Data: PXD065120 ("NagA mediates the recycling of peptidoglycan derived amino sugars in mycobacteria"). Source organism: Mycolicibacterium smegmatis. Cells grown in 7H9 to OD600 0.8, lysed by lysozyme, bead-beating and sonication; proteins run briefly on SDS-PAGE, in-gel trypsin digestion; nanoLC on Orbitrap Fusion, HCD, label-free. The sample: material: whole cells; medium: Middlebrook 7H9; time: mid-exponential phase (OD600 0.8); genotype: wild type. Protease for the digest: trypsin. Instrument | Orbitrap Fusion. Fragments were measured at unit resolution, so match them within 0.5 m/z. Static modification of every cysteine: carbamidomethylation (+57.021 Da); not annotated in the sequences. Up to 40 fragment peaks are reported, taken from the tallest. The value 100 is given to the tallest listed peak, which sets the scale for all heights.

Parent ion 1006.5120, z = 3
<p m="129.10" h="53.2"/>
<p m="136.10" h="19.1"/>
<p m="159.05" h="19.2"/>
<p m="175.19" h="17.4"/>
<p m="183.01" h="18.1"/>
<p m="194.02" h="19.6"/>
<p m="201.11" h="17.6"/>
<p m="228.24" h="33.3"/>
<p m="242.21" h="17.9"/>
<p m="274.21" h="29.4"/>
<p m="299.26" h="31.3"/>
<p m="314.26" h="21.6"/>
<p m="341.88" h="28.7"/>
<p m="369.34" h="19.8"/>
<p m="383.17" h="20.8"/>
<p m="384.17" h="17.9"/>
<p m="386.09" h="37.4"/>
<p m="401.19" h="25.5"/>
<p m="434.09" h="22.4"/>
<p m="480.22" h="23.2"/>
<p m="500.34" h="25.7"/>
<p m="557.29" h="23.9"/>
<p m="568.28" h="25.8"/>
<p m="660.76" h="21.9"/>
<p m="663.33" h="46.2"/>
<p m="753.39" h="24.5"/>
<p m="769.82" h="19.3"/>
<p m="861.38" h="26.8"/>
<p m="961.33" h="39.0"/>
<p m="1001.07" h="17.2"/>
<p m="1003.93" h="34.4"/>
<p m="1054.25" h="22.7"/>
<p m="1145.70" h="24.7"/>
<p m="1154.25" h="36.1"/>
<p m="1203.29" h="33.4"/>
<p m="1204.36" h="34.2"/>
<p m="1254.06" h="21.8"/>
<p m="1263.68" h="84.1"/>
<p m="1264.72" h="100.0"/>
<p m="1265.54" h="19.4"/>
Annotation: {"175.19": "y1 +R", "274.21": "y2 +V", "663.33": "y5 +PYE", "1263.68": "y11", "753.39": "y13^2 +LK", "861.38": "y15^2 +TD", "961.33": "y17^2 +TV", "1054.25": "y18^2 +W", "1203.29": "y21^2 +VQA", "228.24": "b2 +LN", "314.26": "a3", "136.10": "imm. Y", "159.05": "imm. W"}
Best match: LNNGDVVQAWTVTDLKPSSDTIPYEVR
Estimated confidence: 0.90
Alternative assignments: -
Bonds covered: 10 of 26; Stretches of unproven order: L1-N2, N3-V6, V7-A9, T11-V12, T13-D14, L15-K16, P17-I22, P23-E25